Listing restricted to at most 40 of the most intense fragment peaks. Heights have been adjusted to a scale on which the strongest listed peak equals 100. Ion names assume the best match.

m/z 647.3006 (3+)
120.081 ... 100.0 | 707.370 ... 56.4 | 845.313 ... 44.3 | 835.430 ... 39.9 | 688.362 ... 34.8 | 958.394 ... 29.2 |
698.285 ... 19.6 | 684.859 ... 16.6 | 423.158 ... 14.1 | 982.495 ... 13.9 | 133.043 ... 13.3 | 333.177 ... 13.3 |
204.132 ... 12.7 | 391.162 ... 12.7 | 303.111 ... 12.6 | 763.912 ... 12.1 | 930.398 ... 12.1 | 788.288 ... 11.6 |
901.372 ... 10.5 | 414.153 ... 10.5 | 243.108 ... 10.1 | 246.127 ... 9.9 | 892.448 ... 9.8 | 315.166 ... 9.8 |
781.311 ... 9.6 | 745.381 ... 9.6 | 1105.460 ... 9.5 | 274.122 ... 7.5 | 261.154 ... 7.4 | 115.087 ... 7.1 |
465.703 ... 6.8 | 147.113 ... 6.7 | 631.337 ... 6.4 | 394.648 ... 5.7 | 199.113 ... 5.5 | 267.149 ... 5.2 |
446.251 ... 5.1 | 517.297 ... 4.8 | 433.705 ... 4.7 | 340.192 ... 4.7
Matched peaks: 147.113 y1 +K | 204.132 y2 +G | 333.177 y3 +E | 517.297 y5 +AI | 631.337 y6 +N | 688.362 y7 +G | 835.430 y8 +F | 982.495 y9 +F | 845.313 b7 | 423.158 b7²⁺ | 958.394 b8 +L | 1105.460 b9 +F | 315.166 y3-H2O | 781.311 b7-CH4SO | 414.153 b7-H2O²⁺ | 930.398 a8 | 243.108 int. GNA | 120.081 Imm-F
Leading candidate: TEH(+57.02)GSEM(+15.99)LFFGNAIEGK [35%]; (+57.02)-TEHGSEM(+15.99)LFFGNAIEGK [20%]; TE(+57.02)HGSEM(+15.99)LFFGNAIEGK [10%]; TEHGSE(+57.02)M(+15.99)LFFGNAIEGK [10%]; other [25%]
The fragments leave the site open.
Neutral mass: 1938.880 Da

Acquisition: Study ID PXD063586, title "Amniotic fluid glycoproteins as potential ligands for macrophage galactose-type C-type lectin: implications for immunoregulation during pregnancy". organism=Homo sapiens. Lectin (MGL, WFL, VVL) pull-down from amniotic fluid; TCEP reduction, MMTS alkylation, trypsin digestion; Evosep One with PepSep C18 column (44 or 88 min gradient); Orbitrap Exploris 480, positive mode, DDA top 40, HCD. Sample details: material: amniotic fluid. Peptides were generated by digestion with trypsin. The spectra were recorded on Orbitrap Exploris 480.